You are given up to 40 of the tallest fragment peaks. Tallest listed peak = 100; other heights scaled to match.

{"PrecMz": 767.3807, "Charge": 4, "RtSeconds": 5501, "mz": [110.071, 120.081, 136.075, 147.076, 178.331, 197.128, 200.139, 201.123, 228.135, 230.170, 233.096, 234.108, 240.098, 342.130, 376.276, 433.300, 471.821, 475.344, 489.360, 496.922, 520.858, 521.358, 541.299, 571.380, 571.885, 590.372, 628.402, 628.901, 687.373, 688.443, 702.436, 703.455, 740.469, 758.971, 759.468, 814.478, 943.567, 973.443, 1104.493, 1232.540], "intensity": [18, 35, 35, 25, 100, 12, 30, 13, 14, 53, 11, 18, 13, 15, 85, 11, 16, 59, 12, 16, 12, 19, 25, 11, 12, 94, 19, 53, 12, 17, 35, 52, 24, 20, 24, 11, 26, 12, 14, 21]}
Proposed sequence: EMAEIRDQMQQQLNDYEQLLDVK[+229.1629]
Confidence: 90%
PTMs: a TMT 6/10/11-plex tag on K23
Monoisotopic mass: 3065.5001 Da
Precursor mass error: -2.1 ppm
Matched intensity: 38%
Backbone bonds with an ion: 6 of 22
Source protein: Lamin-B1 (LMNB1, P20700)
Organism: Homo sapiens
Neutral mass: 3065.494 Da
Order not fixed by the main ion series: E1-Q8, M9-Q10, Q11-L19
Peaks accounted for: y1 at 376.276, y2 at 475.344, y3 at 590.372, y4 at 703.455, b8 at 973.443, b10 at 1232.540, a2 at 233.096, immonium Y at 136.075, tag ion at 230.170

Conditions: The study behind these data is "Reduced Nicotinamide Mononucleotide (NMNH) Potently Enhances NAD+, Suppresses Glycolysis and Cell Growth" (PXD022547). In terms of species, the sample is from Homo sapiens. Conditions of this sample: material: cultured cells. The sample was digested using trypsin. The fragmentation method was HCD, and the measurements were made on Orbitrap Fusion Lumos.